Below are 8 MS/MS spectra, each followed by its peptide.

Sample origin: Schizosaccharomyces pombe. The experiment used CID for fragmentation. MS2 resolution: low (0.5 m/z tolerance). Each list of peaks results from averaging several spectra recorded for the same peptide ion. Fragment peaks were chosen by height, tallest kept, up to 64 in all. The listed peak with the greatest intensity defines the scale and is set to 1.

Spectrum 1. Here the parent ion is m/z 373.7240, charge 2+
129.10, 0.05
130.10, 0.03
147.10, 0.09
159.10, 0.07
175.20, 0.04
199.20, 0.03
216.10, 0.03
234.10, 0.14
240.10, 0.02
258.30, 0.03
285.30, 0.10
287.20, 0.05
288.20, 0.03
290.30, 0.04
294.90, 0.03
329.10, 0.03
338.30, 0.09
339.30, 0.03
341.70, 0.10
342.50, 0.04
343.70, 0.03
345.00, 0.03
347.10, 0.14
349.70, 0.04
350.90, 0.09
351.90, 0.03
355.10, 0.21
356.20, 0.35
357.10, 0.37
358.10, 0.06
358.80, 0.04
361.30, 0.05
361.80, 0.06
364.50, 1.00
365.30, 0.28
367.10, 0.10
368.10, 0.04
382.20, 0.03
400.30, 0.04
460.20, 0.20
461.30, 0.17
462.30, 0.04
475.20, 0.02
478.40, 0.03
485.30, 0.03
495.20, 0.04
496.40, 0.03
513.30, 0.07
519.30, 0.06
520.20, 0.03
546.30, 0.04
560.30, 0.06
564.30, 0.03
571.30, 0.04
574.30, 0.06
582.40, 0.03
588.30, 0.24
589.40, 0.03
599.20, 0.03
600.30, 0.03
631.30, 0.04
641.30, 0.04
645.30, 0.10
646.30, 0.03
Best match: TGQLLSK [0.99]
PTMs: none | Monoisotopic mass: 745.4334 Da | Intensity explained: 43% | Cleavages seen: 6 of 6 | Organism: Schizosaccharomyces pombe
Fragment matches:
147.10: y1
234.10: y2
347.10: y3
460.20: y4
588.30: y5
645.30: y6
159.10: b2
287.20: b3
400.30: b4
513.30: b5
600.30: b6
129.10: y1-H2O
216.10: y2-H2O
382.20: b4-H2O
495.20: b5-H2O
364.50: prec-H2O(2+)
589.40: y5 isotope
646.30: y6 isotope

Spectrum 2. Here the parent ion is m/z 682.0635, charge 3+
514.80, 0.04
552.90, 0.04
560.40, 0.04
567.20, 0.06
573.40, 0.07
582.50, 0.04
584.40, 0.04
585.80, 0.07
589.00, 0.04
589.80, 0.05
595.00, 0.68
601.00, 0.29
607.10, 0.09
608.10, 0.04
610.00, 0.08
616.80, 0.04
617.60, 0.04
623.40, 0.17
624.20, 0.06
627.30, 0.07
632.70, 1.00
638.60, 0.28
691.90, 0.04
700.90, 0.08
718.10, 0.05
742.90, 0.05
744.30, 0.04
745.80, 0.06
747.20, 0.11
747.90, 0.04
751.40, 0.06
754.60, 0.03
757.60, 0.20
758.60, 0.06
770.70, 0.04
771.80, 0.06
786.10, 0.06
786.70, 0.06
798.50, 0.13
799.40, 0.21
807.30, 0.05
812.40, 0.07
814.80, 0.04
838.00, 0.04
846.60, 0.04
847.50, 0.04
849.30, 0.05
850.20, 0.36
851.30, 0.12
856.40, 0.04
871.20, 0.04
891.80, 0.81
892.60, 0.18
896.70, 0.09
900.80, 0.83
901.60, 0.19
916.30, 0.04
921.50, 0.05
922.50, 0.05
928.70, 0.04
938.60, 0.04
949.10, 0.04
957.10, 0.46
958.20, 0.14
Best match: TTVDLARSIVRTSLGQTLL [0.95]
PTMs: none | Monoisotopic mass: 2043.1688 Da | Intensity explained: 26% | Cleavages seen: 3 of 18 | Organism: Schizosaccharomyces pombe
Fragment matches:
607.10: b11(2+)
850.20: b16(2+)
900.80: b17(2+)
601.00: b6 or y11(2+)
757.60: y14(2+) or b14(2+)
957.10: b18(2+) or b9

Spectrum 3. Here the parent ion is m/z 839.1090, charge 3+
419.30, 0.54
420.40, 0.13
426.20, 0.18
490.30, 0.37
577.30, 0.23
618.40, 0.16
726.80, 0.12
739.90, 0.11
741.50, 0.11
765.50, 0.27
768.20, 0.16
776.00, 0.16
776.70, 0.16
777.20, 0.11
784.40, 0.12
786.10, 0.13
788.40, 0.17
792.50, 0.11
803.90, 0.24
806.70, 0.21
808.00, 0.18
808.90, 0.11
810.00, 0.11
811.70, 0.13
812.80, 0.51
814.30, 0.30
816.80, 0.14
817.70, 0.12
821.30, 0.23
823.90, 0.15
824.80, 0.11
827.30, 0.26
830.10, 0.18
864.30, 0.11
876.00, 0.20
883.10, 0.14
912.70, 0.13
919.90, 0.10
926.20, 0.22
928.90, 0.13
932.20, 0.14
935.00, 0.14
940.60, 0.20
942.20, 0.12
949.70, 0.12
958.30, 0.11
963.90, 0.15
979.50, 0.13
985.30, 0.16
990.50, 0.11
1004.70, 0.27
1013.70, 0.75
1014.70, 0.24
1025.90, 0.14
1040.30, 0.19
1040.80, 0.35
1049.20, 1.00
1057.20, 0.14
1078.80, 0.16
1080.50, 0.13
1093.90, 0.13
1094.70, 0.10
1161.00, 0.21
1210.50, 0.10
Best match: VQHELGQLVYGVLNLSFQAPM[Oxidation]R [0.90]
PTMs: oxidation on M21 | Monoisotopic mass: 2514.3053 Da | Intensity explained: 32% | Cleavages seen: 7 of 21 | Organism: Schizosaccharomyces pombe
Fragment matches:
419.30: y3
490.30: y4
618.40: y5
765.50: y6
792.50: b7
1004.70: b9
776.00: b14(2+)
876.00: b16(2+)
949.70: b17(2+)
1013.70: b18(2+)
1049.20: b19(2+)
420.40: y3 isotope

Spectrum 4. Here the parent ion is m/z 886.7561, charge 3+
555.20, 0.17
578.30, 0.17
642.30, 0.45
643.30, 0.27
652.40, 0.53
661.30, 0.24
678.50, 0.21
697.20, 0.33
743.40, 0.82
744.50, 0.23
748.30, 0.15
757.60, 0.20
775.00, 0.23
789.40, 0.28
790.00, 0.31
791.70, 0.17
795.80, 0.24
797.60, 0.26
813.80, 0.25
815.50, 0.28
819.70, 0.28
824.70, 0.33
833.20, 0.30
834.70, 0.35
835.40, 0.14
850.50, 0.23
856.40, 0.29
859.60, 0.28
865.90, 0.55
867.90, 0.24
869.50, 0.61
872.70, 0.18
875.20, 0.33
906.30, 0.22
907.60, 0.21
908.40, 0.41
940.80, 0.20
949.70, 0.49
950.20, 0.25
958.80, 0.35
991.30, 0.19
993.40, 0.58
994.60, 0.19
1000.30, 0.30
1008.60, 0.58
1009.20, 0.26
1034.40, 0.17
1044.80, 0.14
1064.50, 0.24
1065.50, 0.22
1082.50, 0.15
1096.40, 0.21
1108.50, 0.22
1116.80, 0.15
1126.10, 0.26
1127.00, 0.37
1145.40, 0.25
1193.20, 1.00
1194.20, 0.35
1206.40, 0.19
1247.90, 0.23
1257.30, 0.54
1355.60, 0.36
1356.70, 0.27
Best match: TTAPPPPHGSTTPLPAAASYTSM[Oxidation]NM[Oxidation]K [0.99]
PTMs: oxidation on M23 and oxidation on M25 | Monoisotopic mass: 2657.2465 Da | Intensity explained: 38% | Cleavages seen: 13 of 25 | Organism: Schizosaccharomyces pombe
Fragment matches:
555.20: y4
642.30: y5
743.40: y6
906.30: y7
993.40: y8
1064.50: y9
1206.40: y11
652.40: y12(2+)
757.60: y14(2+)
1193.20: y23(2+)
819.70: y24(3+)
856.40: b9
1355.60: b14
678.50: b14(2+)
958.80: b20(2+)
1009.20: b21(2+)
1126.10: b23(2+)
867.90: b19-H2O(2+)
744.50: y6 isotope
994.60: y8 isotope
1356.70: b14 isotope

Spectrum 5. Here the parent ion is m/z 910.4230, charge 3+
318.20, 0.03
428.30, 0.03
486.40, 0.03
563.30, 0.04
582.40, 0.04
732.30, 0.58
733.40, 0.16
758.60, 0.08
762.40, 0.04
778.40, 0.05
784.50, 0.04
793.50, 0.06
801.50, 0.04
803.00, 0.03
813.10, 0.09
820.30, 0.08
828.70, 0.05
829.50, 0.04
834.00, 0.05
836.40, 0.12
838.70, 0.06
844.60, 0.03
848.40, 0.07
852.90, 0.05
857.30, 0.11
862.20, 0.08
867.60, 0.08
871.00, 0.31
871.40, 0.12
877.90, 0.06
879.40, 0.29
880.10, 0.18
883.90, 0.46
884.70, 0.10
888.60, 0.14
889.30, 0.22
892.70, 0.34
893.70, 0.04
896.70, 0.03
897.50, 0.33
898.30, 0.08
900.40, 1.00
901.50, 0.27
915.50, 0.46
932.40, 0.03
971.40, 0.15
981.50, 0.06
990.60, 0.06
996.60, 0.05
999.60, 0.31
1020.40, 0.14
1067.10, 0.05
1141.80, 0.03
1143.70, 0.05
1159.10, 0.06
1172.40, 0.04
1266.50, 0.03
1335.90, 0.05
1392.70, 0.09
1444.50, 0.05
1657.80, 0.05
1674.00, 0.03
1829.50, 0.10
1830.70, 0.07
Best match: TGISTSTNSFYGNNAAATAPAPPPM[Oxidation]M[Oxidation]K [0.90]
PTMs: oxidation on M25 and oxidation on M26 | Monoisotopic mass: 2728.2473 Da | Intensity explained: 52% | Cleavages seen: 10 of 26 | Organism: Schizosaccharomyces pombe
Fragment matches:
318.20: y5(2+)
732.30: y6
900.40: y8
971.40: y9
486.40: y9(2+)
1143.70: y11
867.60: y17(2+)
762.40: b8
996.60: b10
1444.50: b14
758.60: b15(2+)
1657.80: b17
880.10: b18(2+)
1829.50: b19
915.50: b19(2+)
999.60: b21(2+)
820.30: b17-H2O(2+)
871.00: b18-H2O(2+)
990.60: b21-H2O(2+)
733.40: y6 isotope
901.50: y8 isotope
1830.70: b19 isotope

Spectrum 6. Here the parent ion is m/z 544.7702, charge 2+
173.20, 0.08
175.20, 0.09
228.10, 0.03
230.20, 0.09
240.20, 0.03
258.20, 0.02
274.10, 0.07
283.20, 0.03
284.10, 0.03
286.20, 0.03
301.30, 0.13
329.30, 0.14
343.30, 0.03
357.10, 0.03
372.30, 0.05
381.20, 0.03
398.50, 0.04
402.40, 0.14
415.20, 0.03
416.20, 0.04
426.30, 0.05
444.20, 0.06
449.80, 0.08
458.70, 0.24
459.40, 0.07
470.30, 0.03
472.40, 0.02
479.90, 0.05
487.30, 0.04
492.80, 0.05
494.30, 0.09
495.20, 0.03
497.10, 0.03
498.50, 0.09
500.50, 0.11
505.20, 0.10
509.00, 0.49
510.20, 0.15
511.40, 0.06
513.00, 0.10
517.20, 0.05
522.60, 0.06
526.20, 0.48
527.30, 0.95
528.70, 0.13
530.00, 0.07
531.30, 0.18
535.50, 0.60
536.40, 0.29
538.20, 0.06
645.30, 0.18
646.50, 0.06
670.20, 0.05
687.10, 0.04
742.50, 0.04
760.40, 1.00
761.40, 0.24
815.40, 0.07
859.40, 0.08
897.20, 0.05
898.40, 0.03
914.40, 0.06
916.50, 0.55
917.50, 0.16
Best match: TAGVDNEQVR [0.99]
PTMs: none | Monoisotopic mass: 1087.5258 Da | Intensity explained: 47% | Cleavages seen: 9 of 9 | Organism: Schizosaccharomyces pombe
Fragment matches:
175.20: y1
402.40: y3
531.30: y4
645.30: y5
760.40: y6
859.40: y7
916.50: y8
494.30: y9(2+)
173.20: b2
230.20: b3
329.30: b4
444.20: b5
815.40: b8
914.40: b9
742.50: y6-H2O
426.30: b5-H2O
301.30: a4
535.50: prec-H2O(2+)
761.40: y6 isotope
917.50: y8 isotope

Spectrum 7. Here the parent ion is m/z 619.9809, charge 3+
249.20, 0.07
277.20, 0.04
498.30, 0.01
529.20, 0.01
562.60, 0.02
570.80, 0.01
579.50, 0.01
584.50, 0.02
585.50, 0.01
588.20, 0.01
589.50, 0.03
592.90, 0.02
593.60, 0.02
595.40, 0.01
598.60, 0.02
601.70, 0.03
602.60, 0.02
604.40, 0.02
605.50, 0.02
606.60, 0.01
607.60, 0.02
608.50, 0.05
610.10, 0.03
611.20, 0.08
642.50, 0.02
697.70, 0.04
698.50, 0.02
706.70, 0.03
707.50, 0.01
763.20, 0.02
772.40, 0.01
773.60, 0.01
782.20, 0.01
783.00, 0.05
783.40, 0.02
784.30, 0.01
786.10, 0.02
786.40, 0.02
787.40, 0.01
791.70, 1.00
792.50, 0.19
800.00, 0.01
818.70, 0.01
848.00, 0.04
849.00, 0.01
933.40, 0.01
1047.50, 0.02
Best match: YLGIQHVNFYSNAFGK [0.99]
PTMs: none | Monoisotopic mass: 1856.9210 Da | Intensity explained: 55% | Cleavages seen: 5 of 15 | Organism: Schizosaccharomyces pombe
Fragment matches:
786.40: y7
642.50: y11(2+)
706.70: y12(2+)
763.20: y13(2+)
791.70: y14(2+)
277.20: b2
249.20: a2
787.40: y7 isotope

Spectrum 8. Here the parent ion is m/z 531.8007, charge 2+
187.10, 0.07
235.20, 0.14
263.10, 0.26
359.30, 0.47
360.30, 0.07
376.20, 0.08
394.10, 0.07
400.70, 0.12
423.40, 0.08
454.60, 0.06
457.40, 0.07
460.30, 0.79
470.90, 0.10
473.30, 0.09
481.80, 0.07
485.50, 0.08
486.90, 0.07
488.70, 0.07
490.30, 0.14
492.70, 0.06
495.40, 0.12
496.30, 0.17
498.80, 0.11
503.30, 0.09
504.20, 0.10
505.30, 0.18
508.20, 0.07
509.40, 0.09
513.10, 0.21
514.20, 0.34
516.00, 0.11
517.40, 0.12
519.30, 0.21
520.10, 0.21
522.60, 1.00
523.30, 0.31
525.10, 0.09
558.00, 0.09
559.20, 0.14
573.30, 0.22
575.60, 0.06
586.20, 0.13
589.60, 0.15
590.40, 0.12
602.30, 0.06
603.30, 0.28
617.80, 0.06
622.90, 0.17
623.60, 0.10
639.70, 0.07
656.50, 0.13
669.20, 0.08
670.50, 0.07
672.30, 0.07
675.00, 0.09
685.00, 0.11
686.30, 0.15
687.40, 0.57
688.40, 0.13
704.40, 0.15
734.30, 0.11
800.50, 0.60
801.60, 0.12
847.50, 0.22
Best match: VYINLTPSR [0.99]
PTMs: none | Monoisotopic mass: 1061.5869 Da | Intensity explained: 48% | Cleavages seen: 5 of 8 | Organism: Schizosaccharomyces pombe
Fragment matches:
359.30: y3
460.30: y4
573.30: y5
687.40: y6
800.50: y7
263.10: b2
376.20: b3
490.30: b4
603.30: b5
704.40: b6
473.30: b4-NH3
235.20: a2
522.60: prec-H2O(2+)
360.30: y3 isotope
688.40: y6 isotope
801.60: y7 isotope